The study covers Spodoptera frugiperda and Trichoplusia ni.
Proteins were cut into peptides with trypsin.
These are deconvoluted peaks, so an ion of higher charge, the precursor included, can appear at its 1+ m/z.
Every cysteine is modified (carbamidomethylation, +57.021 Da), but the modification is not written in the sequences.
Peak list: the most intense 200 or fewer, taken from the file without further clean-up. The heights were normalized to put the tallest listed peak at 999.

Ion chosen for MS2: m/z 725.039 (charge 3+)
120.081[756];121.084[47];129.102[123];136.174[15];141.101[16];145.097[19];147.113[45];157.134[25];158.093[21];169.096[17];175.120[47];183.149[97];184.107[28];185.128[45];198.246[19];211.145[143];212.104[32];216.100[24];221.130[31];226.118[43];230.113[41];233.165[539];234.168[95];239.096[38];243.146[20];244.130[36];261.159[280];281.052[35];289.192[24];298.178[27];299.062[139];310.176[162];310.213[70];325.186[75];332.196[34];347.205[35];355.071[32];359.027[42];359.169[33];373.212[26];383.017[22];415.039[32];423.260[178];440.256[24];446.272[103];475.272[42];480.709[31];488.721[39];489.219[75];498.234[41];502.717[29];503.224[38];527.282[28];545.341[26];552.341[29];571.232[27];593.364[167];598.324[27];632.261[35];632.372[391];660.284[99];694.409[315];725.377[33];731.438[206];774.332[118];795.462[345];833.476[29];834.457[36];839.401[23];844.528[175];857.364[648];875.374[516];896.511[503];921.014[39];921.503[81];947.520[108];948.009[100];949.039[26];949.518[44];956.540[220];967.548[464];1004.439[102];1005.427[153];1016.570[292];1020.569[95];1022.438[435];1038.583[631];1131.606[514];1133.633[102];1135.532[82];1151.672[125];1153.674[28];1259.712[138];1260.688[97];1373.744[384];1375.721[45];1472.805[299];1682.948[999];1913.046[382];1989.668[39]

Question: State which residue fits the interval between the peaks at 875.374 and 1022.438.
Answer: The difference is 147.064, which corresponds to phenylalanine (F), residue mass 147.068.

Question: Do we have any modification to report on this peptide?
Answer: Modifications to report: none.

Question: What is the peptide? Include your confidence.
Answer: DKEDTANTFIAATTTGIIYK, probability 99%

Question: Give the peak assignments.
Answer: 120.081 -> imm. F, 857.364 -> b8-H2O, 1038.583 -> y10, 233.165 -> int FI-CO, 875.374 -> b8, 896.511 -> y8, 967.548 -> y9, 1022.438 -> b9, 795.462 -> y7, 694.409 -> y6, 261.159 -> int FI, 423.260 -> y3, 593.364 -> y5, 310.176 -> y2, 1005.427 -> b9-NH3, 1151.672 -> y11, 129.102 -> y1-H2O, 774.332 -> b7, 1004.439 -> b9-H2O, 660.284 -> b6, 234.168 -> int FI-CO+i, 1020.569 -> y10-H2O, 1135.532 -> b10, 121.084 -> imm. F+i, 185.128 -> int IA, 147.113 -> y1, 226.118 -> b2-H2O, 475.272 -> y9-H2O^2, 834.457 -> y16-H2O^2, 244.130 -> b2, 332.196 -> int FIA, 502.717 -> b9-H2O^2, 571.232 -> b5-H2O, 373.212 -> int TTGI, 157.134 -> int IA-CO, 216.100 -> int NT

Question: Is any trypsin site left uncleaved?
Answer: Number missed: 1, directly after K2.

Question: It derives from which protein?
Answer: Mitochondrial import inner membrane translocase subunit Tim23 (LOC113494268, A0A7E5VJF6, Trichoplusia ni), residues 135 to 154.

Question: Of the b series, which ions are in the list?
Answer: b2, b6, b7, b8, b9 and b10.

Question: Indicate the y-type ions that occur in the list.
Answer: y1, y2, y3, y5, y6, y7, y8, y9, y10 and y11.